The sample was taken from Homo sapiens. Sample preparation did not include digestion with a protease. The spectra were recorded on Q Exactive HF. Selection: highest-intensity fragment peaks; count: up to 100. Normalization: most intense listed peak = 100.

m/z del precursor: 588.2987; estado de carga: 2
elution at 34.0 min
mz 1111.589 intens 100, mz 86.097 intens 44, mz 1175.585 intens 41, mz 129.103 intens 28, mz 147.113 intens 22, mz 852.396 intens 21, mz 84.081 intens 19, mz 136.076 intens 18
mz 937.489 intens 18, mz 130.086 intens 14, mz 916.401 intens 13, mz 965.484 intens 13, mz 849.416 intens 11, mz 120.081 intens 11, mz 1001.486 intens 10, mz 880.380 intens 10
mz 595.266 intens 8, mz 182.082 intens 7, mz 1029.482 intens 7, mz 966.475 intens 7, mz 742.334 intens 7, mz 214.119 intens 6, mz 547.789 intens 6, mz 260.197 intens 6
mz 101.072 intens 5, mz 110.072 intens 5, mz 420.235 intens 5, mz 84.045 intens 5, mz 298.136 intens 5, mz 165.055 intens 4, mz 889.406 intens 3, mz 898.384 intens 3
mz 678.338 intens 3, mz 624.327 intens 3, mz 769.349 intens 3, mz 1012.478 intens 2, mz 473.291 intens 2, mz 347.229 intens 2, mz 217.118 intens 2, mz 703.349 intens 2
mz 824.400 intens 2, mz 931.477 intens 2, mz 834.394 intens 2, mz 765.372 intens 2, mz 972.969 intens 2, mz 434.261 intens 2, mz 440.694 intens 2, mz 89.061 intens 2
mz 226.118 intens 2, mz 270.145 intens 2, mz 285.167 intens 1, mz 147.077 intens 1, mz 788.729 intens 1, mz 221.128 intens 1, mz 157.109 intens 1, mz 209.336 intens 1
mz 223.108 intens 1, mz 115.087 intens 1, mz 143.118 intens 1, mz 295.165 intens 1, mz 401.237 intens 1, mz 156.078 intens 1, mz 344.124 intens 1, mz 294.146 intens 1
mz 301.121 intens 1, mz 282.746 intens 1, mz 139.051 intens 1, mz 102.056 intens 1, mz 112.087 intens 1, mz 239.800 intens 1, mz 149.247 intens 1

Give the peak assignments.
immonium Q-NH3 = 84.045; immonium K-NH3 = 84.081; immonium L/I = 86.097; immonium Q = 101.072; immonium R-NH3 = 112.087; immonium F = 120.081; y1-H2O = 129.103; y1-NH3 = 130.086; immonium Y = 136.076; y1 = 147.113; y2 = 260.197; b2 = 285.167; b4++ = 298.136; y3 = 347.229; a3 = 420.235; y4 = 434.261; b4 = 595.266; b5-CH4SO = 678.338; b5 = 742.334; b6-CH4SO = 765.372; b7-CH4SO = 852.396; b7-H2O = 898.384; b7 = 916.401; b8-CH4SO = 965.484; y8-H2O = 1001.486; b8 = 1029.482; precursor = 1175.585

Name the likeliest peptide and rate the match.
RQYM[Oxidation]FSSLK
Estimated probability: 0.99

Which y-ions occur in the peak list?
y1, y2, y3 and y4.

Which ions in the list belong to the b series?
b2, b4, b5, b7 and b8.

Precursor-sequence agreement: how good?
The error is +2.0 ppm relative to the theoretical m/z of 588.2975.

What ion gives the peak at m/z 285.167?
Peak m/z 285.167 -> b2: the first 2 residues (RQ), charge 1+.